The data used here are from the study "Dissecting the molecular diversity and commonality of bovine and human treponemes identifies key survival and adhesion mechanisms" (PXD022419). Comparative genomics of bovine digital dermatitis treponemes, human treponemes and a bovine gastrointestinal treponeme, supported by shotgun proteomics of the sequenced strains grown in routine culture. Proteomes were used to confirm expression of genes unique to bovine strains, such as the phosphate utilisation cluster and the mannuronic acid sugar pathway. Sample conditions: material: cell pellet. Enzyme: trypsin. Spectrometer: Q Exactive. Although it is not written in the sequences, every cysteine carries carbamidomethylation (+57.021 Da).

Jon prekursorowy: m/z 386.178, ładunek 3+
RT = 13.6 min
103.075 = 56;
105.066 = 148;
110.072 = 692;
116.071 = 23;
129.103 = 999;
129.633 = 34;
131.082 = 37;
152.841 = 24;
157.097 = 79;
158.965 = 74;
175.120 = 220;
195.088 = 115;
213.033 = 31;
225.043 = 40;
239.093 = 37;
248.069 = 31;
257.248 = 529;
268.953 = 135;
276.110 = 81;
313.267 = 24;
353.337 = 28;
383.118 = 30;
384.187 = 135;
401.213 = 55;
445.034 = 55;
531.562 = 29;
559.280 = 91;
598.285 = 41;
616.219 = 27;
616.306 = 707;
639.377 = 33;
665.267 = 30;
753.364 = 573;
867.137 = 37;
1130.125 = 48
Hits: {"GVSCHGSAPER": "99%"}
PTMs: only the fixed ones
Calculated mass: 1155.5091 Da
Matched intensity: 69%
Bond coverage: 6 of 10
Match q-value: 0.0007
What each peak is:
110.072  immonium H
129.103  a2
157.097  b2
175.120  y1
195.088  int HG
248.069  int SC
384.187  y3-NH3
401.213  y3
559.280  y5
616.306  y6
753.364  y7